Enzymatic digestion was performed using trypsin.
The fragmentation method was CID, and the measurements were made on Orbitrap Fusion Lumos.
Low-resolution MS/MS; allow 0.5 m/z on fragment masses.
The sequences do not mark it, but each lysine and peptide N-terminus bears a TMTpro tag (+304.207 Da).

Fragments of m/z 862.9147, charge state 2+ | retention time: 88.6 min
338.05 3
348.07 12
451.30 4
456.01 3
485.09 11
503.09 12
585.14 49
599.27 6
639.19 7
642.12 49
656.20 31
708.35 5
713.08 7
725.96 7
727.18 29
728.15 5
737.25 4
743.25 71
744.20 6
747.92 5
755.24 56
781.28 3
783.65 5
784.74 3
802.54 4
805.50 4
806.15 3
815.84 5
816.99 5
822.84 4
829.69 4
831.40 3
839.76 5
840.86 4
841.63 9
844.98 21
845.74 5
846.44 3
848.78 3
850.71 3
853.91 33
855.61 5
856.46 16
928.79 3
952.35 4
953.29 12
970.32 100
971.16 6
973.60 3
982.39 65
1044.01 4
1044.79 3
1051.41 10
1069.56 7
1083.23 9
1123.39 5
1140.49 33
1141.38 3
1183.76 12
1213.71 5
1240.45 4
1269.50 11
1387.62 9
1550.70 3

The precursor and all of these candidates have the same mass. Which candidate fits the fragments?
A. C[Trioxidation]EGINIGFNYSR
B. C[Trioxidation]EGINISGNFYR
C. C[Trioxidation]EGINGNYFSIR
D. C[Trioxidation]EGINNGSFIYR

Option B.

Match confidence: very likely, 90%
What each peak is:
ion	m/z
y2	338.05
b1	456.01
y3	485.09
b2	585.14
y4	599.27
y5-NH3	639.19
b3	642.12
y5	656.20
a4	727.18
b4-H2O	737.25
y6	743.25
y6 13C	744.20
b4	755.24
p-H2O^2	853.91
y7	856.46
y8-H2O	952.35
y8-NH3	953.29
y8	970.32
y8 13C	971.16
b6	982.39
b7-H2O	1051.41
y10-NH3	1123.39
y10	1140.49
y10 13C	1141.38
b9	1240.45
y11	1269.50
b10	1387.62
b11	1550.70